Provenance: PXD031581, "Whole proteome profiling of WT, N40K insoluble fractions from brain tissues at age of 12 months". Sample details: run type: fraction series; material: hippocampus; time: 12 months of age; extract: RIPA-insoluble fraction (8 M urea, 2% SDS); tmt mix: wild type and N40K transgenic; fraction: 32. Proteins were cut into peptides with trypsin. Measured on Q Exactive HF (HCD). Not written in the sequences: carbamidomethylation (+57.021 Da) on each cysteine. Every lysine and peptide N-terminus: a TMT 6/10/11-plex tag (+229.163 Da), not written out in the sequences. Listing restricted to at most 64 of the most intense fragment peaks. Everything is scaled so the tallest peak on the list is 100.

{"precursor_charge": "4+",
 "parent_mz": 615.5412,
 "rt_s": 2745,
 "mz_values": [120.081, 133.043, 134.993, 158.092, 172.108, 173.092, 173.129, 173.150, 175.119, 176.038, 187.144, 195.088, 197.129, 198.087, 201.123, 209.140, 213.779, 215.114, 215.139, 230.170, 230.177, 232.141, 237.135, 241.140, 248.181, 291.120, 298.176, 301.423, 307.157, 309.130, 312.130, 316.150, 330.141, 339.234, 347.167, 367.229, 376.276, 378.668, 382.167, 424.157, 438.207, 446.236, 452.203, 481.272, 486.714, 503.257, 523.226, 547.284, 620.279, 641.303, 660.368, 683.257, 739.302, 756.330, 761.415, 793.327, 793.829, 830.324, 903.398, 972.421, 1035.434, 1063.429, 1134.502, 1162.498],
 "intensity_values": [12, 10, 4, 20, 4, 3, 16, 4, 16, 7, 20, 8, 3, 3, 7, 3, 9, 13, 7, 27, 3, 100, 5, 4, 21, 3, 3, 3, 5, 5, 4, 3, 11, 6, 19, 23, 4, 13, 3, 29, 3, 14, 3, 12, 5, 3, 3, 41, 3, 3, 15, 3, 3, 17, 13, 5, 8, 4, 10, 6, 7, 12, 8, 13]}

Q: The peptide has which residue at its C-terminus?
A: Arginine, symbol R.

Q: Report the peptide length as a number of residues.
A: Peptide length = 19 residues.

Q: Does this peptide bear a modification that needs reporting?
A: None.

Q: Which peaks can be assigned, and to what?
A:
* 120.081 = F immonium
* 133.043 = C(cam) immonium
* 158.092 = y1-17
* 173.129 = internal TV-28
* 175.119 = y1
* 187.144 = internal IT-28
* 195.088 = internal HG
* 197.129 = internal IT-18
* 201.123 = internal TV
* 209.140 = internal VH-28
* 215.114 = y2-17
* 215.139 = internal IT
* 230.170 = tag ion
* 232.141 = y2
* 237.135 = internal VH
* 241.140 = b2^2
* 309.130 = internal HGN
* 316.150 = internal TVD
* 330.141 = y3-17
* 339.234 = a1
* 347.167 = y3
* 367.229 = b1
* 378.668 = b4^2
* 424.157 = internal HGND
* 446.236 = y4
* 452.203 = b5^2
* 481.272 = b2
* 547.284 = y5
* 641.303 = b3
* 660.368 = y6
* 739.302 = b4-17
* 756.330 = b4
* 761.415 = y7
* 793.327 = b11^2
* 793.829 = b11^2 iso1
* 903.398 = b5
* 1035.434 = a6
* 1063.429 = b6
* 1134.502 = b18-17^2
* 1162.498 = b7

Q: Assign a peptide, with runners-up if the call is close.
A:
1) HNCDFCVHGNDITLTVDGR: 0.99

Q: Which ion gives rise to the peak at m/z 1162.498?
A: Assignment for m/z 1162.498: b7, i.e. the first 7 residues (HNCDFCV), charge 1+.

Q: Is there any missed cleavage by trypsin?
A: The peptide contains none.

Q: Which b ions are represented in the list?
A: b1, b2, b3, b4, b5, b6, b7 and b11.

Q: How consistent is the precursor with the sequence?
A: theoretical_mz=615.5403; error=+1.5 ppm.